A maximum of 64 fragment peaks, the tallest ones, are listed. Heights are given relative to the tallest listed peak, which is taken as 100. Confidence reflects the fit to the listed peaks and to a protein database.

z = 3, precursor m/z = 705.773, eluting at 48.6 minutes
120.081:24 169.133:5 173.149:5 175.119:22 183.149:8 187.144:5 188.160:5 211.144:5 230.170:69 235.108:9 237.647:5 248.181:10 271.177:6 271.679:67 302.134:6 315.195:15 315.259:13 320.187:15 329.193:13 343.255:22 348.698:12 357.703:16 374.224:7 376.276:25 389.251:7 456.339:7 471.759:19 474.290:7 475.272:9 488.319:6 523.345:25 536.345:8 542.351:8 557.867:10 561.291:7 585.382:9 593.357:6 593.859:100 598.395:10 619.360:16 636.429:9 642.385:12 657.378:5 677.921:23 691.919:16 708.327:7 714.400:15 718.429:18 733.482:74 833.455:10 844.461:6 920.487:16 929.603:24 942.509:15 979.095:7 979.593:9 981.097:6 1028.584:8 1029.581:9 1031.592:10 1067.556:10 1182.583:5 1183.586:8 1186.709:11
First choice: [TMT6plex]-LLEEK[TMT6plex]DPVPLFK[TMT6plex] (99%)
Mods: a TMT 6/10/11-plex tag on the N-terminus, a TMT 6/10/11-plex tag on K5 and a TMT 6/10/11-plex tag on K12 | Calculated mass: 2114.2960 Da | Bonds covered: 10 of 11 | Taxon: Rattus norvegicus | Precursor neutral mass: 2114.297 Da
Assignments: 593.859 b6²⁺ | 733.482 y4 | 230.170 intact tag | 376.276 y1 | 523.345 y2 | 929.603 y6 | 120.081 F immonium | 343.255 b1 | 691.919 b8²⁺ | 315.259 a1 | 642.385 b7²⁺ | 1186.709 b6 | 585.382 b3 | 636.429 y3 | 536.345 b5²⁺ | 456.339 b2

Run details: Organism(s): Rattus norvegicus. Recorded for this sample: material: whole brain. Proteins were cut into peptides with trypsin. Peptides were fragmented with HCD and the spectra were recorded on Orbitrap Fusion.